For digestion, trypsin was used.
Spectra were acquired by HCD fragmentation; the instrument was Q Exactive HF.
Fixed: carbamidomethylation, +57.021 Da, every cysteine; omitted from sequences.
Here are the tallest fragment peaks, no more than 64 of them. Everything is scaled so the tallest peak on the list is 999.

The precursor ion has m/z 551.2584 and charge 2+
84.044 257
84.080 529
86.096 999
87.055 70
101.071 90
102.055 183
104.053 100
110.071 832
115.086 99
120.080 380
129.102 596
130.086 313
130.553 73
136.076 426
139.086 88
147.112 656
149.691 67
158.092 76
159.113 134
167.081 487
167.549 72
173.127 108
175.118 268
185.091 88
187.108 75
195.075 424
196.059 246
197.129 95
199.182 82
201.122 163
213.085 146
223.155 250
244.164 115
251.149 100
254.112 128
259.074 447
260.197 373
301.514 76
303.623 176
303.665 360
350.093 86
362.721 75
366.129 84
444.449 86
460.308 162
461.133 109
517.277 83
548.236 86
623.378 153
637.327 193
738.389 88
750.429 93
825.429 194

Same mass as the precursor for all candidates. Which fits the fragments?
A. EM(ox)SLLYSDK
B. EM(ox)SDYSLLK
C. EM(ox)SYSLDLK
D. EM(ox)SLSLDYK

B

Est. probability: 0.99
Peak assignments:
  147.112 y1
  260.197 y2
  460.308 y4
  623.378 y5
  738.389 y6
  825.429 y7
  129.102 y1-H2O
  130.086 y1-NH3
  213.085 b2-CH4SO
  259.074 b2-H2O
  461.133 b4-H2O
  102.055 a1
  366.129 internal SDY
  84.044 imm. E-H2O
  84.080 imm. K-NH3
  86.096 imm. L/I
  104.053 imm. M
  136.076 imm. Y